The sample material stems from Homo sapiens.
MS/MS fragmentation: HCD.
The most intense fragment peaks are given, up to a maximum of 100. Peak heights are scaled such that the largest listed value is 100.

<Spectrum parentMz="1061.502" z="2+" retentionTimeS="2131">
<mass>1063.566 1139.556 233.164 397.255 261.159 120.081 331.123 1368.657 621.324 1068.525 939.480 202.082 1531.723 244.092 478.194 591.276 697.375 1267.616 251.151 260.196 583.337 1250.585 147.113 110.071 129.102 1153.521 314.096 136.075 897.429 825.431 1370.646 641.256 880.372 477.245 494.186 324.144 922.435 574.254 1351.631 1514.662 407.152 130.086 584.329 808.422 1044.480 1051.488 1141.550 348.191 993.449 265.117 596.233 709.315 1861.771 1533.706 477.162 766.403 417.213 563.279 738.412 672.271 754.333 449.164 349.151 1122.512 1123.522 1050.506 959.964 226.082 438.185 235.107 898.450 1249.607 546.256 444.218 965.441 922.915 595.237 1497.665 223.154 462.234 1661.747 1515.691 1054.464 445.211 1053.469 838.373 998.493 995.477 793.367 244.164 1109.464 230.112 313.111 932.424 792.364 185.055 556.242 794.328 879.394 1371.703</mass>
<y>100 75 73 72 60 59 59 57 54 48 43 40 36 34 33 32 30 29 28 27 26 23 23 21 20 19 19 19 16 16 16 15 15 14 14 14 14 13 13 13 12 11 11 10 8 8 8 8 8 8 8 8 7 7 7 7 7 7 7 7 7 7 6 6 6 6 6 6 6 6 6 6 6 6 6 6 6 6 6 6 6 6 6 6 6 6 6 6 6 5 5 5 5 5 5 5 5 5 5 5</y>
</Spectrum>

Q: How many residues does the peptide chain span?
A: It has 17 residues.

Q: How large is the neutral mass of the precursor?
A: 2120.989 Da, obtained as 2 × (m/z − 1.00728).

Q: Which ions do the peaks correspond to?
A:
y1 147.113
y2 260.196
y3 397.255
y4 583.337
y5 697.375
y6 825.431
y7 939.480
y8 1068.525
y9 1139.556
y10 1267.616
y11 1368.657
y12 1531.723
b2 261.159
b3 348.191
b4 462.234
b5 591.276
b6 754.333
y1-H2O 129.102
y1-NH3 130.086
y8-H2O 1050.506
y8-NH3 1051.488
y10-H2O 1249.607
y10-NH3 1250.585
y11-NH3 1351.631
y14-NH3++ 879.394
b4-H2O 444.218
b4-NH3 445.211
b5-NH3 574.254
b8-H2O 965.441
a2 233.164
a5 563.279
int. SN 202.082
int. HL-CO 223.154
int. NE-H2O 226.082
int. TQ 230.112
int. FS 235.107
int. NE 244.092
int. HL 251.151
int. YT 265.117
int. SNE-H2O 313.111
int. WH 324.144
int. SNE 331.123
int. FSN 349.151
int. NEY 407.152
int. NWH 438.185
int. FSNE 478.194
int. SNEY 494.186
immonium H 110.071
immonium F 120.081
immonium Y 136.075

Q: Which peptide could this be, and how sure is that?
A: IFSNEYTQAENQNWHLK
Probability correct: 99%

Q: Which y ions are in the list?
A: y1, y2, y3, y4, y5, y6, y7, y8, y9, y10, y11 and y12.

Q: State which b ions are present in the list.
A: b2, b3, b4, b5 and b6.